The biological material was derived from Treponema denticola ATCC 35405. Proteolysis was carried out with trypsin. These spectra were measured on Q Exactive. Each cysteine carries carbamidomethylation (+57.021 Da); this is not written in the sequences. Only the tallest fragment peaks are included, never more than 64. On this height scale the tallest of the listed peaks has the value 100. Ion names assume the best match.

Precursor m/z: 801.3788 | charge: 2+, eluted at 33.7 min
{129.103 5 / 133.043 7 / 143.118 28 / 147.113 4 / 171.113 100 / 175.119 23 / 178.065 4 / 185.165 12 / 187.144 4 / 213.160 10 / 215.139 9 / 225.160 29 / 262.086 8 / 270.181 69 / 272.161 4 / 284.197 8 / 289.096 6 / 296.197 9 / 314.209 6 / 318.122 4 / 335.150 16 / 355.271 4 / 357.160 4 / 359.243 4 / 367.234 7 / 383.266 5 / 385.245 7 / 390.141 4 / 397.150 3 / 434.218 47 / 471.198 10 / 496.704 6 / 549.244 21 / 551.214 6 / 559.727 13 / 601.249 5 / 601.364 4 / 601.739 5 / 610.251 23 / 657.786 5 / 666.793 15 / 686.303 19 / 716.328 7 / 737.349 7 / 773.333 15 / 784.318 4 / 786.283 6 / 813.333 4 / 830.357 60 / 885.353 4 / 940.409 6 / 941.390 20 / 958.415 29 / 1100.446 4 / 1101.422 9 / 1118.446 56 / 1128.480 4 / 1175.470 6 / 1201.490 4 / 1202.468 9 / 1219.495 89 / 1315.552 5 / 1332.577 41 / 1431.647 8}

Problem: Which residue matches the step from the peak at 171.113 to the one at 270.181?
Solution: Between the peaks lies a gap of 99.068, matching valine (V), for which the residue mass is 99.068.

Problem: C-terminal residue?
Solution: R (arginine).

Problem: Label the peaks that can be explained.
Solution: 175.119 -> y_1 +R; 335.150 -> y_2 +C; 434.218 -> y_3 +V; 549.244 -> y_4 +D; 686.303 -> y_5 +H; 773.333 -> y_6 +S; 830.357 -> y_7 +G; 958.415 -> y_8 +Q; 1118.446 -> y_9 +C; 559.727 -> y_9(2+); 1219.495 -> y_10 +T; 610.251 -> y_10(2+); 1332.577 -> y_11 +L; 666.793 -> y_11(2+); 1431.647 -> y_12 +V; 716.328 -> y_12(2+); 171.113 -> b_2 +VA; 270.181 -> b_3 +V; 383.266 -> b_4 +L; 318.122 -> y_2-17; 813.333 -> y_7-17; 940.409 -> y_8-18; 941.390 -> y_8-17; 471.198 -> y_8-17(2+); 1100.446 -> y_9-18; 1101.422 -> y_9-17; 551.214 -> y_9-17(2+); 1201.490 -> y_10-18; 1202.468 -> y_10-17; 601.249 -> y_10-18(2+); 601.739 -> y_10-17(2+); 1315.552 -> y_11-17; 657.786 -> y_11-18(2+); 143.118 -> a_2; 355.271 -> a_4; 185.165 -> int. VL-28; 187.144 -> int. LT-28; 213.160 -> int. VL; 215.139 -> int. LT; 262.086 -> int. TC; 284.197 -> int. AVL; 289.096 -> int. CQ; 296.197 -> int. VLT-18; 314.209 -> int. VLT; 385.245 -> int. AVLT; 390.141 -> int. TCQ; 133.043 -> imm C(cam)

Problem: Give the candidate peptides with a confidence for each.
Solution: VAVLTCQGSHDVCR (99%)